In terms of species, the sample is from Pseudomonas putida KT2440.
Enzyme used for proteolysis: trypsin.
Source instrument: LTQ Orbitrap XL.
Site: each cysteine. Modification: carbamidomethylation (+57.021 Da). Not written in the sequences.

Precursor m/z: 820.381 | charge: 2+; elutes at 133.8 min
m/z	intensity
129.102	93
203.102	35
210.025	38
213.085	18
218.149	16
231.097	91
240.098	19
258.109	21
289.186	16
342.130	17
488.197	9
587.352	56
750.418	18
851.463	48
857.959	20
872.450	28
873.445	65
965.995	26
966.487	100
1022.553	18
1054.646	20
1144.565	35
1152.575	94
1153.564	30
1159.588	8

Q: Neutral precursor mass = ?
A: 1638.747 Da, found by subtracting 1.00728 from the m/z and multiplying the difference by 2.

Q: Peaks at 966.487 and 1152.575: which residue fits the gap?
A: The gap comes to 186.088. The residue that fits is tryptophan (W), residue mass 186.079.

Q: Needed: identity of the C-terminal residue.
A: It is lysine (K).

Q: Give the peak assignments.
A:
ion	m/z
y2	218.15
y3	289.19
y7	587.35
y8	750.42
y9	851.46
y10	966.49
y11	1152.58
b2	231.10
b4	488.20
y1-18	129.10
b2-18	213.09
b3-18	342.13
a2	203.10
internal-EQ-18	240.10
internal-EQ	258.11

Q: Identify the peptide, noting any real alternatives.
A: TEEQWDTYGGALAAK 0.99